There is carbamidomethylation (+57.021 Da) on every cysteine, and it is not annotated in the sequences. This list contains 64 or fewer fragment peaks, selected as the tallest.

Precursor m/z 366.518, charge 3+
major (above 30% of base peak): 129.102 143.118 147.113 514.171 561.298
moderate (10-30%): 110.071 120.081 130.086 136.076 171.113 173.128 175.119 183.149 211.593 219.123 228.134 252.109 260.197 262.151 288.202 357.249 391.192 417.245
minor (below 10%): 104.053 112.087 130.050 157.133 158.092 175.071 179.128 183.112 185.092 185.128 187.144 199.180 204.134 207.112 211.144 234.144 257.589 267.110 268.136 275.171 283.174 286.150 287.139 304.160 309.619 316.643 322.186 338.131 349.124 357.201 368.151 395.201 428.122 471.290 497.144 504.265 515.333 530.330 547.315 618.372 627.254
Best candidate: NHDM[Oxidation]LNPLK - almost certain, 99%
Intensity explained: 27% | Cleavages seen: 6 of 8 | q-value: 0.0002 | Protein's organism: Marchantia polymorpha | Stretches of unproven order: N1-H2, D3-M4
Fragment ions: 104.053 [M immonium] | 110.071 [H immonium] | 129.102 [y1-18] | 130.086 [y1-17] | 147.113 [y1] | 179.128 [y3(2+)] | 252.109 [b2] | 257.589 [b4(2+)] | 260.197 [y2] | 349.124 [b3-18] | 357.249 [y3] | 471.290 [y4] | 497.144 [b4-17] | 514.171 [b4] | 627.254 [b5]

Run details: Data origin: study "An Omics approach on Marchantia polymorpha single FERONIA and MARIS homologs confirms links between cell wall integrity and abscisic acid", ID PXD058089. The sample is from Marchantia polymorpha. Recorded for this sample: run type: fraction series; material: thallus with rhizoids; pooled conditions: Tak-1, Tak-2, Mpfer-1, Mpmri-1; extract: strong cation exchange fractionation; fraction: SCX fraction 8. The protein sample was treated with trypsin for digestion. Note that the data were acquired on Q Exactive Plus with HCD fragmentation.